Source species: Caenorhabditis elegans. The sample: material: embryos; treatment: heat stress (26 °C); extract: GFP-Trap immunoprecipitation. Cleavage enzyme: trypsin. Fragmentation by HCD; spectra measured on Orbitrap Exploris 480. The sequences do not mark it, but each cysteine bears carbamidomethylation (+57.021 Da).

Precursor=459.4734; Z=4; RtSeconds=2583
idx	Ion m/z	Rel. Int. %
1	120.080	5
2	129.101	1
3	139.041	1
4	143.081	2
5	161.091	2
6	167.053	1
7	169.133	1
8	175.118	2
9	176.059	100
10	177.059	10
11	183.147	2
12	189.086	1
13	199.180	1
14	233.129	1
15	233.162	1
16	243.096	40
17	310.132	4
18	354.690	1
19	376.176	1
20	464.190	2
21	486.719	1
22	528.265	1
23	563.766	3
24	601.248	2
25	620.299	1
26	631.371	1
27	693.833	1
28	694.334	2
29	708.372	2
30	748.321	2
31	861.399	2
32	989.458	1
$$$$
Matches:
#1 STM[Oxidation]LFLHQLFHCER 90%
Calculated mass: 1833.8654 Da
Bond coverage: 10 of 13
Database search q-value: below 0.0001
Precursor neutral mass: 1833.864 Da
Residues the ladder does not order: S1-T2, M3-L4, C12-E13
Peak annotations: 120.080 (immonium F) | 563.766 (y8^2) | 601.248 (y4) | 161.091 (a2) | 694.334 (y10^2 iso1) | 464.190 (y3) | 861.399 (y6) | 175.118 (y1) | 748.321 (y5) | 620.299 (y9^2) | 989.458 (y7) | 376.176 (y8^3) | 189.086 (b2) | 486.719 (y7-NH3^2) | 693.833 (y10^2)